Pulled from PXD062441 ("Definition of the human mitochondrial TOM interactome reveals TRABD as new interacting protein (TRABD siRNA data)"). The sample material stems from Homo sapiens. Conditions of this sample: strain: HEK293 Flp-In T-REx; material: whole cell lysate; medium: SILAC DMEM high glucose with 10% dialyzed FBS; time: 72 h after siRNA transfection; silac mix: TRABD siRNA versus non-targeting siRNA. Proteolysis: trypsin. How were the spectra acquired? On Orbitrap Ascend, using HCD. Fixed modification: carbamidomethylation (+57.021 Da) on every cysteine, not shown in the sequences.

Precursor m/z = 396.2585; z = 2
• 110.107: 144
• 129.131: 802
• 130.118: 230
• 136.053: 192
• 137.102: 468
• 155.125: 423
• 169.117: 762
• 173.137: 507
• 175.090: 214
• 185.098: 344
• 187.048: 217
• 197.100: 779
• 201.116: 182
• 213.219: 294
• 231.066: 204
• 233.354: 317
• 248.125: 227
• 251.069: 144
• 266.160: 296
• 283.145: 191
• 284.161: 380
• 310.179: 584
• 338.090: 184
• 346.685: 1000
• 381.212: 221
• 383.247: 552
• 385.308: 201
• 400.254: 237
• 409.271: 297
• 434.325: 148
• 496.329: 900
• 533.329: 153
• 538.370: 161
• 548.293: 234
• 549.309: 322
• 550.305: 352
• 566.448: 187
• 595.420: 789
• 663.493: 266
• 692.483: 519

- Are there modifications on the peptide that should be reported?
  Reportable modification: yes; a heavy SILAC label on K7.

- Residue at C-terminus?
  It is lysine (K).

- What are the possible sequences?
  VPVIVEK[Label:13C(6)15N(2)]
Conf.: 0.99

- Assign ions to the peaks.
  155.125 y1, 266.160 y2-H2O, 284.161 y2, 383.247 y3, 409.271 b4, 496.329 y4

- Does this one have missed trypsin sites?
  None were missed.

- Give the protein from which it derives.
  Gamma-aminobutyric acid receptor-associated protein-like 1 (GABARAPL1, Q9H0R8), residues 29 to 35 (other genes whose proteins hold it: 2).